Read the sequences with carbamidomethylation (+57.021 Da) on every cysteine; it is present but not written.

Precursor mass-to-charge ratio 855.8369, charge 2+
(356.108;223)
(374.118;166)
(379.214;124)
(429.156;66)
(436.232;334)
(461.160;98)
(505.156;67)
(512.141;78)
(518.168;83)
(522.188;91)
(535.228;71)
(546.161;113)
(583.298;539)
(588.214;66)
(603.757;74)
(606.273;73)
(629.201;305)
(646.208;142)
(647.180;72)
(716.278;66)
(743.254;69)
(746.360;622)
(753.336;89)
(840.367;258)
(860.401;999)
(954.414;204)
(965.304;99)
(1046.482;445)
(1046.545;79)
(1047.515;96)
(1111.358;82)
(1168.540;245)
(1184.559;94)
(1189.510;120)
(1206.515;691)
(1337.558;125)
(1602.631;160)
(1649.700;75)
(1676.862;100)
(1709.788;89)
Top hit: EDEMCWNYFGGFR - 99%
Formula: C76H99N19O23S2
Error: -0.6 ppm
Explained intensity: 63%
Bond coverage: 8 of 12
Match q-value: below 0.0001
Stretches of unproven order: E1-E3, G11-R13
Ion assignments:
356.108: b3-H2O
374.118: b3
379.214: y3
436.232: y4
461.160: CWN internal
505.156: b4
583.298: y5
603.757: y9(2+)
647.180: b5-H2O
746.360: y6
860.401: y7
965.304: b7
1046.482: y8
1111.358: b8-NH3
1206.515: y9
1337.558: y10

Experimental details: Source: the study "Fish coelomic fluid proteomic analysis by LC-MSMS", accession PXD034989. Digested with trypsin. Data acquired on timsTOF Pro.